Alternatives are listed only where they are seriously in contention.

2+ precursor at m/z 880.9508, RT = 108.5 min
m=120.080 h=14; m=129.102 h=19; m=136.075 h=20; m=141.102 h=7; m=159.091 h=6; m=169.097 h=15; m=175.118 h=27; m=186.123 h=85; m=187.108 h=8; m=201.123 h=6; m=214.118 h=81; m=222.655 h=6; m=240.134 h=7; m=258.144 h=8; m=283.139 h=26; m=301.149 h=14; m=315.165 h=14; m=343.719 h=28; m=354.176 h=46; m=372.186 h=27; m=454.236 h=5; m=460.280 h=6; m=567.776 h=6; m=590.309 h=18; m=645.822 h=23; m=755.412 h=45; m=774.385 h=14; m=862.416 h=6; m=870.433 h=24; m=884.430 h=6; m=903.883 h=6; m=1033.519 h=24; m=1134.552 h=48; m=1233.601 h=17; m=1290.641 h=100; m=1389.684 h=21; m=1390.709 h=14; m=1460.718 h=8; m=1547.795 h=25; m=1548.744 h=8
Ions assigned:
* 175.118 = y1 +R
* 460.280 = y4 +ALT
* 755.412 = y7 +GHT
* 870.433 = y8 +D
* 1033.519 = y9 +Y
* 1134.552 = y10 +T
* 567.776 = y10^2
* 1233.601 = y11 +V
* 1290.641 = y12 +G
* 645.822 = y12^2
* 1389.684 = y13 +V
* 1460.718 = y14 +A
* 1547.795 = y15 +S
* 774.385 = y15^2
* 214.118 = b2 +NV
* 301.149 = b3 +S
* 372.186 = b4 +A
* 283.139 = b3-H2O
* 354.176 = b4-H2O
* 454.236 = b5-NH3
* 186.123 = a2
* 169.097 = int(VS-H2O)
* 187.108 = int(VS)
* 201.123 = int(VT)
* 240.134 = int(VSA-H2O)
* 258.144 = int(VSA)
* 315.165 = int(SAVG)
* 136.075 = Imm-Y
Interpretation: NVSAVGVTYDGHTALTR, 99%
Mods: none
Formula: C75H121N23O26
Error: +1.0 ppm
Matched intensity: 85%
Neutral mass: 1759.887 Da

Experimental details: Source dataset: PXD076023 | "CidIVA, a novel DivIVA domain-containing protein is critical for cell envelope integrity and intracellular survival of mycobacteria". Sample conditions: organism: Mycobacterium smegmatis; material: cell lysate immunoprecipitate; treatment: anti-FLAG pull-down; time: 12 h growth. The protein sample was treated with trypsin for digestion. Data were collected with HCD fragmentation on orbitrap.